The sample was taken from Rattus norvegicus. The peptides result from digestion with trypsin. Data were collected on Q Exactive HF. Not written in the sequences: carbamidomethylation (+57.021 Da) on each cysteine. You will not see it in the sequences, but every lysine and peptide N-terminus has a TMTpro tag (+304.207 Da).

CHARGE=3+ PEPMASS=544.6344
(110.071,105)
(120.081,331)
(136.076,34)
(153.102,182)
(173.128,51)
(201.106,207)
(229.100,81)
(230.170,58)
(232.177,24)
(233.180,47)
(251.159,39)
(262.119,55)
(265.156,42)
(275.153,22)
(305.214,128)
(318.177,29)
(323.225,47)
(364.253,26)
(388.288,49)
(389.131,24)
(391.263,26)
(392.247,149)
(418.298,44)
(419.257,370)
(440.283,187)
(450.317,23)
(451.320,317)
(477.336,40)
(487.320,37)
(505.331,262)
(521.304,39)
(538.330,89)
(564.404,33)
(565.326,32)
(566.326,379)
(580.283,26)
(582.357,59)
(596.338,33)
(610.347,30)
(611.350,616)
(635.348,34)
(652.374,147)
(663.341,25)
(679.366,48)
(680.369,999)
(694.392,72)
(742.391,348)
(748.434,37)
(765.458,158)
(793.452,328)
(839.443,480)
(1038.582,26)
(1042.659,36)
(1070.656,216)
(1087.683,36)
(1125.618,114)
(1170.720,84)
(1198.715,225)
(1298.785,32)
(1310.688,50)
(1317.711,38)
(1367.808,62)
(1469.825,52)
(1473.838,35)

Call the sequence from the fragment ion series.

The precursor is at m/z 544.6344, its charge is 3+, and its neutral mass is 1630.881 Da.

y series, read from the C-terminus, starting from water plus a proton (19.018):
y1 451.320: +432.302 = K(+304.21)
y2 611.350: +160.030 = C(+57.02)
y3 742.391: +131.041 = M
y4 839.443: +97.052 = P
Remaining mass between the last y ion and MH+: 792.45 = a stretch that the mass alone does not identify

Start at 1.007 (a proton) and follow the b series from the N-terminus:
b1 419.257: +418.250 = N with the terminal +304.21
b2 566.326: +147.069 = F
b3 680.369: +114.043 = N
b4 793.452: +113.083 = L/I

The peptide assignment is NFNLPMCK, for which the calculated mass is 1630.882 Da. The ladders do not distinguish L from I.

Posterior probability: 99%
Identified fragments:
- y(1), 451.320
- y(2), 611.350
- y(3), 742.391
- y(4), 839.443
- b(1), 419.257
- b(2), 566.326
- b(3), 680.369
- b(4), 793.452
- b(3)-NH3, 663.341
- a(1), 391.263
- a(2), 538.330
- a(3), 652.374
- a(4), 765.458
- internal PM-CO, 201.106
- internal PM, 229.100
- internal FN, 262.119
- internal PMC, 389.131
- imm F, 120.081
- whole tag, 305.214